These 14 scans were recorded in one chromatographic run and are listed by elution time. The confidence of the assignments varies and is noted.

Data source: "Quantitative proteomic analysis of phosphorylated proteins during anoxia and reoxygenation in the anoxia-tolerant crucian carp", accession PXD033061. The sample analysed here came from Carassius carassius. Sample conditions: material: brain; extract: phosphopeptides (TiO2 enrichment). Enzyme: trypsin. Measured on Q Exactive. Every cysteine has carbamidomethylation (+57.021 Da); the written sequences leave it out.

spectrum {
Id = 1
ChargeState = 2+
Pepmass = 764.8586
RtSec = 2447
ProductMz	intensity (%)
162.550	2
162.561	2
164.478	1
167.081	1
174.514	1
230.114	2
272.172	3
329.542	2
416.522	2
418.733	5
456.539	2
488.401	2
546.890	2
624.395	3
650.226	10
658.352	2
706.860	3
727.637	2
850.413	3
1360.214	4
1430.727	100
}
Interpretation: (ac)-MEAHGVAS(ph)PVRPR
Probability: 60%
Peaks accounted for:
mz,ion
272.172,y2
624.395,y5

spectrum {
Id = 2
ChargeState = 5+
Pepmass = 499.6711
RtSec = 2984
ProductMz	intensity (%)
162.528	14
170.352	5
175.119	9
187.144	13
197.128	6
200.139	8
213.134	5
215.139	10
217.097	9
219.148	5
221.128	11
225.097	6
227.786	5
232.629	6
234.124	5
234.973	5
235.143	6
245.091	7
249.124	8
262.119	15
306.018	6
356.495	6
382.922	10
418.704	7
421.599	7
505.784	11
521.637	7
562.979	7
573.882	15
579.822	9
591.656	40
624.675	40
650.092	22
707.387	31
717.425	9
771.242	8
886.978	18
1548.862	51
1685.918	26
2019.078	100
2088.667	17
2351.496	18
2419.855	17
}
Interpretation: FNLTFVSHDGDDKKRPVIIHR
Probability: 99%
Formula: C112H176N34O31 | Explained intensity: 68% | Residues whose order the peaks leave open: F1-N2, G10-D12, K13-I18, I19-H20
Peaks accounted for:
mz,ion
175.119,y1
213.134,y3 2+
573.882,y9 2+
382.922,y9 3+
717.425,y12 2+
1548.862,y13
1685.918,y14
886.978,y15 2+
591.656,y15 3+
624.675,y16 3+
2019.078,y17
707.387,y18 3+
262.119,b2
245.091,b2-NH3
234.124,a2
187.144,LT-CO internal
197.128,PV internal
215.139,LT internal
221.128,TF-CO internal
225.097,SH internal
249.124,TF internal

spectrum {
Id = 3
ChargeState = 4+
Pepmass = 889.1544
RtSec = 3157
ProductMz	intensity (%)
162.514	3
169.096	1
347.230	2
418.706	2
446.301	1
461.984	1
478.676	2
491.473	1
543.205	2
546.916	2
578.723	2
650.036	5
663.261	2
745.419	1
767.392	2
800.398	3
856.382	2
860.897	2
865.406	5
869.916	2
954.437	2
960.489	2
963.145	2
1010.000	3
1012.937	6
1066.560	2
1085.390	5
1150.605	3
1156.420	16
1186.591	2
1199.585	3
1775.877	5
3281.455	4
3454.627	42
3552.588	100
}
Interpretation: DACTHQNEEAPALSQKEDITEKSQS(ph)TEVSIK
Probability: 50%
Next best: DACTHQNEEAPALSQKEDITEKSQST(ph)EVSIK, probability 20%; DACTHQNEEAPALSQKEDITEKS(ph)QSTEVSIK, probability 15%
Same sequence; the site is what is uncertain.
From protein: Uncharacterized protein LOC113116427 (LOC113116427, A0A6P6R3P4)
Peaks accounted for, taking the likeliest candidate:
mz,ion
347.230,y3
446.301,y4
1186.591,y10
1199.585,y21 2+
478.676,b8 2+
1085.390,b9
543.205,b9 2+
1156.420,b10
578.723,b10 2+
1012.937,b18 2+
745.419,y7-H3PO4
954.437,y8-NH3
960.489,y9-H3PO4
1010.000,y18-H3PO4 2+
1066.560,y19-H3PO4 2+
1150.605,y21-H3PO4 2+

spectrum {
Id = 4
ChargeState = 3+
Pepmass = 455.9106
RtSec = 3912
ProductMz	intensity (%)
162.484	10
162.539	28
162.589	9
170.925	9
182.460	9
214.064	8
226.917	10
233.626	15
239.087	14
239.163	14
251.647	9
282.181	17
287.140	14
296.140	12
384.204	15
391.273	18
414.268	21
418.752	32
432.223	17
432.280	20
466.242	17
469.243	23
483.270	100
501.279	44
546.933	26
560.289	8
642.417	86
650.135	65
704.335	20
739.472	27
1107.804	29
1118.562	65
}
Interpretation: KFSS(ph)PPPLAITK
Probability: 70%
Next best: KFS(ph)SPPPLAITK, probability 20%
Same sequence; the site is what is uncertain.
Peaks accounted for, taking the likeliest candidate:
mz,ion
432.280,y4
642.417,y6
739.472,y7
1118.562,b10
414.268,y4-H2O
432.223,b4-H3PO4
282.181,PLA internal

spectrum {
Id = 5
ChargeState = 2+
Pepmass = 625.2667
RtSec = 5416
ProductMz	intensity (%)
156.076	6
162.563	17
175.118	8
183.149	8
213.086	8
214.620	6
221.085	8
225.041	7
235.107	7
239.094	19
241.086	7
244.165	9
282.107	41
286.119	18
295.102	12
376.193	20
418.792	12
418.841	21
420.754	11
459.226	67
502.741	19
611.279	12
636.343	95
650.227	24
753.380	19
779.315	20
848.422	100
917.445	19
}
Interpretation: FSS(ph)PDLFNSR
Probability: 99%
Formula: C52H77N14O20P | Explained intensity: 55% | Residues whose order the peaks leave open: F1-S2, P4-D5, L6-F7, N8-S9
Peaks accounted for:
mz,ion
175.118,y1
376.193,y3
636.343,y5
848.422,y7
235.107,b2
917.445,y8-H3PO4
459.226,y8-H3PO4 2+
502.741,y9-H3PO4 2+
213.086,PD internal

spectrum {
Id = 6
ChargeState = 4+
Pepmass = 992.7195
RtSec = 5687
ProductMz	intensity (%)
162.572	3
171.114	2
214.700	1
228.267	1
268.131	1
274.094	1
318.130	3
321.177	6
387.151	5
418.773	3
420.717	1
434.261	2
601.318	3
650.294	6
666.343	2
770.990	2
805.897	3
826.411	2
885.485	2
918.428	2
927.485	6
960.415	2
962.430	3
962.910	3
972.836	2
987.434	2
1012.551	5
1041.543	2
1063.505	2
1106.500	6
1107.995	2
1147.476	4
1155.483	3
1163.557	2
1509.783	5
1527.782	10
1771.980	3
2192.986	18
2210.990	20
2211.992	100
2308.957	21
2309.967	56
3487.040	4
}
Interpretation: AVSETLTESKPTSITLPSSDSQAS(ph)VEDDQHEALLSSK
Probability: 90%
Formula: C162H268N43O70P | Explained intensity: 63% | Residues whose order the peaks leave open: A1-V2, S3-L6, T7-S9, K10-S13, I14-L16, P17-D20, S21-D28, Q29-L33, S35-K37
Peaks accounted for:
mz,ion
321.177,y3
434.261,y4
1012.551,y9
962.430,y17 2+
2309.967,y21
1155.483,y21 2+
171.114,b2
601.318,b6
918.428,b9
666.343,b13 2+
805.897,y15-H3PO4 2+
2211.992,y21-H3PO4
1106.500,y21-H3PO4 2+
1527.782,b15-H2O
318.130,SET internal
387.151,PSSD internal

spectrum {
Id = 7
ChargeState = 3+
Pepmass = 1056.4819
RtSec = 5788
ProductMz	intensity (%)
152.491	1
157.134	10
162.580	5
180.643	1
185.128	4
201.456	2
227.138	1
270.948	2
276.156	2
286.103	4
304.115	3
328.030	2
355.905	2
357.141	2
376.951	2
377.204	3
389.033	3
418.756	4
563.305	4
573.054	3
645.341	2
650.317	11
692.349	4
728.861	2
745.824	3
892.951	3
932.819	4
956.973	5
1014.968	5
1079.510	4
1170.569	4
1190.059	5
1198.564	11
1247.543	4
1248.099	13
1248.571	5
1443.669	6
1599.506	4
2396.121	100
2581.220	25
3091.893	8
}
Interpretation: ALSDTSVGS(ph)LEDERQYQNTSTLESVTEK
Probability: 60%
Next best: ALSDTSVGSLEDERQYQNTS(ph)TLESVTEK, probability 15%; ALSDTSVGSLEDERQYQNTST(ph)LESVTEK, probability 5%; ALSDTSVGSLEDERQYQNT(ph)STLESVTEK, probability 5%
Same sequence; the site is what is uncertain.
Peaks accounted for, taking the likeliest candidate:
mz,ion
276.156,y2
377.204,y3
563.305,y5
692.349,y6
956.973,y16 2+
1247.543,y21 2+
185.128,b2
2396.121,y21-H3PO4
1198.564,y21-H3PO4 2+
1248.099,y22-H3PO4 2+
157.134,a2
286.103,SDT-H2O internal
304.115,SDT internal

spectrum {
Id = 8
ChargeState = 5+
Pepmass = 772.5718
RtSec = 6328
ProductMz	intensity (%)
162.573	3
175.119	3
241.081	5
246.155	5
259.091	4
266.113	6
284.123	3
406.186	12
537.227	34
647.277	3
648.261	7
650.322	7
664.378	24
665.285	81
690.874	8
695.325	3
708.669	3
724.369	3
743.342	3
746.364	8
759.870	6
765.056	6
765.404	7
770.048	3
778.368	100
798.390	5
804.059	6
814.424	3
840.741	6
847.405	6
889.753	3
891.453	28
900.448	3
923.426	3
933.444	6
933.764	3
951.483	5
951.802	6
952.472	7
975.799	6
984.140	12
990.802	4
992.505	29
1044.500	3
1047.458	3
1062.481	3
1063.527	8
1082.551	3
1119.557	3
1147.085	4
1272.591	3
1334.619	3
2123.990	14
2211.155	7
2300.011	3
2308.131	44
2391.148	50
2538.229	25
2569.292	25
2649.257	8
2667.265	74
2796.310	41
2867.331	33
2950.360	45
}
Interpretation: YDKPPLRPHLYPQHS(ph)VDLATEEEATLIQMCAR
Probability: 45%
Next best: YDKPPLRPHLYPQHS(ph)VDLATEEEATIIQMCAR, probability 45%; YDKPPLRPHLYPQHSVDLAT(ph)EEEATLIQMCAR, probability 5%
Peaks accounted for, taking the likeliest candidate:
mz,ion
175.119,y1
246.155,y2
406.186,y3
537.227,y4
665.285,y5
778.368,y6
891.453,y7
992.505,y8
1063.527,y9
690.874,b11 2+
2123.990,b17
708.669,b17 3+
746.364,b18 3+
2308.131,b19
770.048,b19 3+
2538.229,b21
2667.265,b22
889.753,b22 3+
2796.310,b23
2867.331,b24
648.261,y5-NH3
1272.591,y22-H3PO4 2+
2391.148,b20-H2O
2569.292,b22-H3PO4
2649.257,b22-H2O
2950.360,b25-H2O
241.081,EE-H2O internal
259.091,EE internal

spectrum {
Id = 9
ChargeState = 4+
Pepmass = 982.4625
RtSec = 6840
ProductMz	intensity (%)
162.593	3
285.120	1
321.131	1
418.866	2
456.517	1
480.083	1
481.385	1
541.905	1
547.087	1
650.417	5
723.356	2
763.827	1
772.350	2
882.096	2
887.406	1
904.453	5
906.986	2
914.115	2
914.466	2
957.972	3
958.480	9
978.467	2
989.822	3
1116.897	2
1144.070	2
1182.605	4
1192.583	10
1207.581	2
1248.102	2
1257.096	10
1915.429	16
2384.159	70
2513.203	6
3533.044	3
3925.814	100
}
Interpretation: S(ph)QSPTHTAAPEVKEPTEDELRNQIQNWQTQLDR
Probability: 30%
Next best: SQS(ph)PTHTAAPEVKEPTEDELRNQIQNWQTQLDR, probability 25%
Same sequence; the site is what is uncertain.
Peaks accounted for, taking the likeliest candidate:
mz,ion
906.986,y14 2+
1144.070,y18 2+
2384.159,y19
1192.583,y19 2+
2513.203,y20
1257.096,y20 2+
914.115,y22 3+
772.350,b14 2+
1248.102,y20-H2O 2+
285.120,b3-H3PO4
723.356,b14-H3PO4 2+
763.827,b14-NH3 2+
957.972,p-H3PO4 4+

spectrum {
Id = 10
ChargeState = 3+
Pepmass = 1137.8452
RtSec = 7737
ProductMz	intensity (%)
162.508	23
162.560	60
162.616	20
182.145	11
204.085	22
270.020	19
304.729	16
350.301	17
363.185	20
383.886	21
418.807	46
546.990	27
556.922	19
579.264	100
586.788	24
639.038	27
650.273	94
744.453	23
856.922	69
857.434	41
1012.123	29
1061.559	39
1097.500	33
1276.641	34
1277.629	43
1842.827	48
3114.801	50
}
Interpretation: MDSS(ph)PIFDQEPKDEPPELSQGQALLSESEK
Probability: 50%
Next best: MDS(ph)SPIFDQEPKDEPPELSQGQALLSESEK, probability 10%
Same sequence; the site is what is uncertain.
Peaks accounted for, taking the likeliest candidate:
mz,ion
363.185,y3
579.264,y5
1061.559,y10
1276.641,y12
856.922,y16 2+
1277.629,y23 2+
586.788,y11-NH3 2+

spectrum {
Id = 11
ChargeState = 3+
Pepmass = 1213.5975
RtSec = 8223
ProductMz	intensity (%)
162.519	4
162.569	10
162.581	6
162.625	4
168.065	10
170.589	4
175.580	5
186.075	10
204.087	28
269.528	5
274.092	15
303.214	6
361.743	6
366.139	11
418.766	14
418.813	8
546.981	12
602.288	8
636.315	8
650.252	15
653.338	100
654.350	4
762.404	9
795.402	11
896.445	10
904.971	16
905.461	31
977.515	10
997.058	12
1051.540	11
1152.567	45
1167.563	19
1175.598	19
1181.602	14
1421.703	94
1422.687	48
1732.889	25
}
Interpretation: ESQLSHIKDEPPPLS(ph)PAPLTPATPSSLDPFFSR
Probability: 60%
Peaks accounted for:
mz,ion
653.338,y5
1152.567,y10
1421.703,y13
1732.889,y16
1422.687,y26 2+
795.402,b7
1167.563,b10
636.315,y5-NH3

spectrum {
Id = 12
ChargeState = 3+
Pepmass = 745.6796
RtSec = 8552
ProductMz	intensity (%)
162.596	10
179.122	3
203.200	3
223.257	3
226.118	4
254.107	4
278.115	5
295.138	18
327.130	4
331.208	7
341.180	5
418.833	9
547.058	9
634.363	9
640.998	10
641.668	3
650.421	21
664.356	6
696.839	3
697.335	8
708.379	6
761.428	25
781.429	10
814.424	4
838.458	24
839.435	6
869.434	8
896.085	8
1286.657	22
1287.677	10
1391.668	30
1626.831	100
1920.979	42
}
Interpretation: SES(ph)PQPDKPGFFGFGFVGVR
Probability: 60%
Next best: S(ph)ESPQPDKPGFFGFGFVGVR, probability 30%
Same sequence; the site is what is uncertain.
Peaks accounted for, taking the likeliest candidate:
mz,ion
331.208,y3
634.363,y6
781.429,y7
838.458,y8
1286.657,y12
1626.831,y15
869.434,y16-NH3 2+
1920.979,y18-H3PO4
226.118,PQ internal
341.180,PDK internal

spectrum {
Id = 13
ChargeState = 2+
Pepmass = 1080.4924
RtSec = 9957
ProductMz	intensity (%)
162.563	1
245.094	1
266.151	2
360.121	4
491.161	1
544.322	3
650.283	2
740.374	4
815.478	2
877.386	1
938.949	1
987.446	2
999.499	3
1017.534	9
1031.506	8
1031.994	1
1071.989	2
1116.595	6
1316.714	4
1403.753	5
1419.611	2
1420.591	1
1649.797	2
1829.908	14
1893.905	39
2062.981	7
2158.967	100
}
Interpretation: S(ph)VPMDMSSLVSDSLSHLFK
Probability: 20%
Next best: SVPMDMSSLVSDS(ph)LSHLFK, probability 10%; SVPMDMSSLVS(ph)DSLSHLFK, probability 10%; SVPMDMSSLVSDSLS(ph)HLFK, probability 10%
Same sequence; the site is what is uncertain.
Peaks accounted for, taking the likeliest candidate:
mz,ion
544.322,y4
1893.905,y17
938.949,y17-NH3 2+
266.151,b3-H3PO4
1031.506,p-H3PO4 2+
1071.989,p-NH3 2+

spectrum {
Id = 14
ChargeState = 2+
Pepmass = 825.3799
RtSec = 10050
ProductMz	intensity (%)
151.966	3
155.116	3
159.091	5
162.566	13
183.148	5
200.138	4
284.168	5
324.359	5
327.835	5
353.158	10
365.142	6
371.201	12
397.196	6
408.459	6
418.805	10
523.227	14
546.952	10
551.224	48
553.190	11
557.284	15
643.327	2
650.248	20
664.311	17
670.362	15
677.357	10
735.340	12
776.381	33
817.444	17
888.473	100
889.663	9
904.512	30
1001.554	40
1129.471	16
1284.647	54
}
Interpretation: (pyro)-QSPS(ph)WLAFLWSHK
Probability: 80%
Next best: (pyro)-QS(ph)PSWLAFLWSHK, probability 15%
Same sequence; the site is what is uncertain.
From protein: BCL2 associated agonist of cell death b (badb, A0A6P6PRQ3)
Peaks accounted for, taking the likeliest candidate:
mz,ion
284.168,y2
371.201,y3
557.284,y4
670.362,y5
817.444,y6
888.473,y7
1001.554,y8
677.357,y11-H3PO4 2+
365.142,b4-H3PO4
551.224,b5-H3PO4
664.311,b6-H3PO4
735.340,b7-H3PO4
776.381,p-H3PO4 2+
159.091,immonium W